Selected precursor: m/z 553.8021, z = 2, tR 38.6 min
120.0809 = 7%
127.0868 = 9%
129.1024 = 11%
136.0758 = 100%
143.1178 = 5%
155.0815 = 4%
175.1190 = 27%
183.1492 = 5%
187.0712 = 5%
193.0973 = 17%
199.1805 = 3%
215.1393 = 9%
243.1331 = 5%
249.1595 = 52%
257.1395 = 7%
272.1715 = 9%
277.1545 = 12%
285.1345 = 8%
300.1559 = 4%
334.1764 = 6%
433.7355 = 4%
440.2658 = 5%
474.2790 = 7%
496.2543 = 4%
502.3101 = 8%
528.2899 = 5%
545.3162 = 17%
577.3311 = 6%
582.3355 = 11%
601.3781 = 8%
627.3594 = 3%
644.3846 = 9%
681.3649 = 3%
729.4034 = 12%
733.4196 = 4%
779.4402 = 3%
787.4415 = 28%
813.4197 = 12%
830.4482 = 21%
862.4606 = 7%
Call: YLGEVAAGK(+43.01)R [0.85]; else another sequence or form [0.15]
Modified residues: carbamylation on K9
Elemental formula: C48H79N15O15
Error: +1.5 ppm
Neutral mass: 1105.590 Da
Stretches of unproven order: Y1-L2, A7-K9
Matched peaks: 175.1190 [y1]; 474.2790 [y4]; 545.3162 [y5]; 644.3846 [y6]; 830.4482 [y8]; 277.1545 [b2]; 334.1764 [b3]; 528.2899 [y5-NH3]; 627.3594 [y6-NH3]; 813.4197 [y8-NH3]; 249.1595 [a2]; 187.0712 [int GE]; 300.1559 [int LGE]; 136.0758 [imm Y]

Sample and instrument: Digestion enzyme: trypsin.